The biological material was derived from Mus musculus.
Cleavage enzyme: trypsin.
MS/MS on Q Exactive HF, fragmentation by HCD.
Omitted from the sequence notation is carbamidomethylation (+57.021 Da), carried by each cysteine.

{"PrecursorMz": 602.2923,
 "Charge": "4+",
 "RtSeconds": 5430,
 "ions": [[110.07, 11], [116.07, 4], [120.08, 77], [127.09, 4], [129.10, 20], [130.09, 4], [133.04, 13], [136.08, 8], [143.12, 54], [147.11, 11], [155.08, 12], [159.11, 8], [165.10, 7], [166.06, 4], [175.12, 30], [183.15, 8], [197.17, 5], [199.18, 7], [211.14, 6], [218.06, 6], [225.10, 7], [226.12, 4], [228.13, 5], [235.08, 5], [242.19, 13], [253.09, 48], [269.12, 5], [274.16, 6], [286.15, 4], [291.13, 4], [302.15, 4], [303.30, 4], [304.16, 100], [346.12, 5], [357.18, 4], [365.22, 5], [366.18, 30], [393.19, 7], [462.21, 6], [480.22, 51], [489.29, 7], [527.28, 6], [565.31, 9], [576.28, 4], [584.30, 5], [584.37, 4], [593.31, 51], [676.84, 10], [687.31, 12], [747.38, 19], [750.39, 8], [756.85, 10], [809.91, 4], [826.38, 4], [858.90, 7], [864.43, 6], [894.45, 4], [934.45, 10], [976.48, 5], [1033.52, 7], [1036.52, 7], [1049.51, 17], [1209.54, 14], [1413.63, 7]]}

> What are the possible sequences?
DHINLPGFCGQNPLRGPNDER (almost certain)

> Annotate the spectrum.
110.07: imm H
120.08: imm F
127.09: internal PG-CO
133.04: imm C(cam)
155.08: internal PG
175.12: y1
183.15: internal LP-CO
211.14: internal LP
218.06: internal CG
225.10: a2
228.13: internal IN
235.08: b2-H2O
253.09: b2
269.12: internal GPN
286.15: y2-H2O
302.15: internal PGF
304.16: y2
346.12: internal CGQ
366.18: b3
462.21: b4-H2O
480.22: b4
527.28: y9(2+)
565.31: a5
576.28: b5-NH3
584.30: y10(2+)
593.31: b5
676.84: y12(2+)
687.31: y6
747.38: b7
756.85: y13(2+)
826.38: y7-NH3
858.90: y15(2+)
894.45: b8
1036.52: y9-NH3

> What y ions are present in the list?
y1, y2, y6, y9, y10, y12, y13 and y15.

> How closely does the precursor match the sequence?
The theoretical value, m/z 602.2896, yields a relative error of +4.4 ppm.

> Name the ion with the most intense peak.
The signal at m/z 304.16 is annotated y2: the last 2 residues (ER), charge 1+.

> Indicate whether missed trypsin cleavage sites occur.
1 missed: after R15.